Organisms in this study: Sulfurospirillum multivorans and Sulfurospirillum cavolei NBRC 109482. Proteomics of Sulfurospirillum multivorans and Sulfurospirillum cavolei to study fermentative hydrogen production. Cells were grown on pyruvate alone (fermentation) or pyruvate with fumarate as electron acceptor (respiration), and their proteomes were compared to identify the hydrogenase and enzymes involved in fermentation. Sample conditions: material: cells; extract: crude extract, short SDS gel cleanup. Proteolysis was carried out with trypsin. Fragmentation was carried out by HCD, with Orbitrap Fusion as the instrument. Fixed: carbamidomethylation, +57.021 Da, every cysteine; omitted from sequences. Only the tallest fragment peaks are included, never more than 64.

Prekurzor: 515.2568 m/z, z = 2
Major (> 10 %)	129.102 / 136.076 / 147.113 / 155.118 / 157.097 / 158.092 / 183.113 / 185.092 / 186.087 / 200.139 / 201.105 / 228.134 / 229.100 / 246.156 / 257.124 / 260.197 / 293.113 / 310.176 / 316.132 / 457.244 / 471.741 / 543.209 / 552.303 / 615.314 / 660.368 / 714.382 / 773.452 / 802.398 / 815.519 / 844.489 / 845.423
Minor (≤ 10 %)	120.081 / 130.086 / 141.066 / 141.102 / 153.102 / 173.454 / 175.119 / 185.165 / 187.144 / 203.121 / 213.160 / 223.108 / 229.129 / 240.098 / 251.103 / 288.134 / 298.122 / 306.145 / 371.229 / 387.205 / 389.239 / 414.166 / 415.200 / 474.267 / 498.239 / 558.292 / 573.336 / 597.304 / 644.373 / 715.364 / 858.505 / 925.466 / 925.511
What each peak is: y1 +K at 147.113 | y2 +Y at 310.176 | y3 +F at 457.244 | y4 +T at 558.292 | y5 +G at 615.314 | y6 +V at 714.382 | y7 +M at 845.423 | y8^2+ +P at 471.741 | b2 +SP at 185.092 | b3 +M at 316.132 | b4 +V at 415.200 | y1-H2O at 129.102 | y1-NH3 at 130.086 | y5-H2O at 597.304 | b3-H2O at 298.122 | a2 at 157.097 | a3 at 288.134 | a4 at 387.205 | GTF internal at 306.145 | imm(F) at 120.081 | imm(Y) at 136.076
Best match: SPMVGTFYK
Match probability: 0.99
Modified residues: none
Calculated mass: 1028.5001 Da
Mass error: -1.0 ppm
Explained intensity: 37%
Backbone bonds with an ion: 8 of 8
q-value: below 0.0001
Probable co-eluting peptide: NAAISVLDAR (2+, m/z 515.29): y1 at 175.119 | b2 at 186.087 | y2 at 246.156 | b3 at 257.124 | y4 at 474.267 | y5 at 573.336 | y6 at 660.368 | y7 at 773.452 | y8 at 844.489